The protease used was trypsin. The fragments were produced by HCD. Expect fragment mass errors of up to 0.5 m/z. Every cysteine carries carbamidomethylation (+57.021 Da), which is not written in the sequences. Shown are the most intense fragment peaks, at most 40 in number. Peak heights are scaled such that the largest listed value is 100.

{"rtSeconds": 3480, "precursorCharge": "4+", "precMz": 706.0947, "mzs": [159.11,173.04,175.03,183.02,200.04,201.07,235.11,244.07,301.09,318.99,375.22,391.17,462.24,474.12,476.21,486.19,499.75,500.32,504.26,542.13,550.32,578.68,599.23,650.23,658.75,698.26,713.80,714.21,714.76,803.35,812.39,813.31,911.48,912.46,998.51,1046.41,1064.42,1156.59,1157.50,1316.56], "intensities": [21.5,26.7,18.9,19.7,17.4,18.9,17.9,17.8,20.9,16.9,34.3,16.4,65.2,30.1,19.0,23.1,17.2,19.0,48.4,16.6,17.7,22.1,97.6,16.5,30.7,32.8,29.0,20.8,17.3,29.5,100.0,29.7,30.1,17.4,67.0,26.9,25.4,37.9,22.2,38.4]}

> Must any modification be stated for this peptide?
Negative.

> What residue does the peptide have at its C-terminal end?
Arginine, written R.

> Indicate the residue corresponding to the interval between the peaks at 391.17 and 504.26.
The separation is 113.09, consistent with leucine or isoleucine (L/I) at residue mass 113.08.

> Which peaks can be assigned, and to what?
175.03 is y1, 375.22 is y3, 462.24 is y4, 599.23 is y5, 698.26 is y6, 812.39 is y7, 911.48 is y8, 998.51 is y9, 499.75 is y9++, 550.32 is y10++, 1156.59 is y11, 1316.56 is y12, 658.75 is y12++, 391.17 is b3, 504.26 is b4, 301.09 is b5++, 1064.42 is b10, 713.80 is y13-H2O++, 486.19 is b4-H2O, 1046.41 is b10-H2O, 235.11 is a2, 476.21 is a4 or y13-H2O+++, 813.31 is y7 isotope, 1157.50 is y11 isotope

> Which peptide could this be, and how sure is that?
FDKLPGFGDSIEAQCGTSVNVHSSLR 0.99

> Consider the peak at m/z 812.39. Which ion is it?
That's y7 at m/z 812.39, in other words the last 7 residues (NVHSSLR), charge 1+.

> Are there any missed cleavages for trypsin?
1 missed: after K3.

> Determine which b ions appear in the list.
b3, b4, b5 and b10.